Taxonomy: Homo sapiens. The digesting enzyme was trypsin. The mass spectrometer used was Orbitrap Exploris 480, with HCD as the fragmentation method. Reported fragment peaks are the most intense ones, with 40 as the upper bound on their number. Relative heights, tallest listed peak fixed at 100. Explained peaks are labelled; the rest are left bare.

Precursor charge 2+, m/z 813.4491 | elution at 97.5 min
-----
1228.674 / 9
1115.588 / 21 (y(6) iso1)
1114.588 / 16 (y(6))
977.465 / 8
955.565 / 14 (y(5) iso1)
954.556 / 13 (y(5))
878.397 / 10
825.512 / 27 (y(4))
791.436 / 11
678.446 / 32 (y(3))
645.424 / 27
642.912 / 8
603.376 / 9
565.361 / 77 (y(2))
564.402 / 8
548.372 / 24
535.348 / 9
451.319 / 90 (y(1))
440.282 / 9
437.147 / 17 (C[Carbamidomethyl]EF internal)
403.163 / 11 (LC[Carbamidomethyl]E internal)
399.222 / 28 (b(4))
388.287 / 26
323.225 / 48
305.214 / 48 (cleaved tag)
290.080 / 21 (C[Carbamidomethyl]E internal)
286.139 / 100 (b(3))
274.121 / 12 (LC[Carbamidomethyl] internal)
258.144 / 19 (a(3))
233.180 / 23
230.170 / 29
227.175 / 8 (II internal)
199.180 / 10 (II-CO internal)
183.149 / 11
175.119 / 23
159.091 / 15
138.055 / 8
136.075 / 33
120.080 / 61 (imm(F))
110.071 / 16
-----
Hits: {"DGIILC[Carbamidomethyl]EFINK[TMTpro]": 0.99}
Modified residues: carbamidomethylation on C6 and a TMTpro tag on K11
Explained intensity: 63%
Organism: Homo sapiens
Measured neutral mass: 1624.884 Da